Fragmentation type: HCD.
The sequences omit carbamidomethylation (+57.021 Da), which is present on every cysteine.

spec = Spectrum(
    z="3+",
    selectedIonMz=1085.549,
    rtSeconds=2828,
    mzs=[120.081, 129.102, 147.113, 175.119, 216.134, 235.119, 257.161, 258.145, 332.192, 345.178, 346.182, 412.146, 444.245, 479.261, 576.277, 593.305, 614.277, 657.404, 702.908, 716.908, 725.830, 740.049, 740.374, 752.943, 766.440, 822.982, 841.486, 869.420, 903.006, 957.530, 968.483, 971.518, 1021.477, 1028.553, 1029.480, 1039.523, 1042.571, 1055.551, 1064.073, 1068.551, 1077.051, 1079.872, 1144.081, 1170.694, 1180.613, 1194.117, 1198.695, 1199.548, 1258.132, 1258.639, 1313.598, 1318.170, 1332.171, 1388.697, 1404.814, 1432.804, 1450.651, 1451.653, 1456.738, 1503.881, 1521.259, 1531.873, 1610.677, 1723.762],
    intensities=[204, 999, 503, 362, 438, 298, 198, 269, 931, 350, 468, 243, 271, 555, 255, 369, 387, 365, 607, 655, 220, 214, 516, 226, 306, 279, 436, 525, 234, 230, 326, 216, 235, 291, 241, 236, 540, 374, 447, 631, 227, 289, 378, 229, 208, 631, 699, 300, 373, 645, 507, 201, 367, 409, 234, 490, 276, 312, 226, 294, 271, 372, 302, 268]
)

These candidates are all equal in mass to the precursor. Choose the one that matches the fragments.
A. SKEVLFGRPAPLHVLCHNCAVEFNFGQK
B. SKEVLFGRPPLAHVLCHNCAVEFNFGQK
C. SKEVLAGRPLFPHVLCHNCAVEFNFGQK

SKEVLAGRPLFPHVLCHNCAVEFNFGQK, listed as C. b and y ions with a match: 28 for A, 28 for B and 30 for C.

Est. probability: 0.99
Fragment annotation: 129.102 (y1-H2O), 332.192 (y3), 1198.695 (b11), 716.908 (b13++), 1258.639 (b22++ isotope), 479.261 (y4), 869.420 (y7), 740.374 (y6), 1313.598 (y11), 147.113 (y1), 1432.804 (b13), 216.134 (b2), 841.486 (b8), 1388.697 (b24++), 1144.081 (b20++), 1258.132 (b22++), 1531.873 (b14), 593.305 (y5), 345.178 (b3), 968.483 (y8), 1451.653 (y12 isotope), 766.440 (b14++), 1610.677 (y13), 1199.548 (y10), 235.119 (internal-PH), 1503.881 (a14), 1028.553 (b18++), 1079.872 (p-NH3+++), 822.982 (b15++), 1450.651 (y12), 444.245 (b4), 258.145 (y2-NH3), 1723.762 (y14), 576.277 (y5-NH3), 1039.523 (y9), 1404.814 (a13), 903.006 (b16++), 1170.694 (a11), 725.830 (y12++), 971.518 (b17++), 120.081 (Imm-F), 257.161 (y2-H2O)